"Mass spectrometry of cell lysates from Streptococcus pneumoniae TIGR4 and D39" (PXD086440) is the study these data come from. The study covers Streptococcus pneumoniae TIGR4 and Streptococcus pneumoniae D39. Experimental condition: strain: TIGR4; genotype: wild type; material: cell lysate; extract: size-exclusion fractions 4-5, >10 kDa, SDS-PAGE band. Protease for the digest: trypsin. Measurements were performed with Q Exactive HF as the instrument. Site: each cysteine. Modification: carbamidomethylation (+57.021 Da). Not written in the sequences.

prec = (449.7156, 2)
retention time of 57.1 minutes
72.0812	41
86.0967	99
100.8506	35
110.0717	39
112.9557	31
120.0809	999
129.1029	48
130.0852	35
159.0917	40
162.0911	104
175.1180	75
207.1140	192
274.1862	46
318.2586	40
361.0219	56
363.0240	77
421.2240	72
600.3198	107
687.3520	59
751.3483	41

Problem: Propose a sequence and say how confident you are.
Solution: FSGWM[Oxidation]VR
Match probability: 99%

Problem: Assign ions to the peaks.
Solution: 72.08 is V immonium, 120.08 is F immonium, 159.09 is W immonium, 175.12 is y1, 207.11 is a2, 274.19 is y2, 421.22 is y3, 751.35 is y6

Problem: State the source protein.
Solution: tRNA uridine(34) hydroxylase (trhO, Q04MY5, Streptococcus pneumoniae), residues 193 to 199.

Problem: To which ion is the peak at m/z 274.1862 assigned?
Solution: m/z 274.1862 is due to y2, that is, the last 2 residues (VR), charge 1+.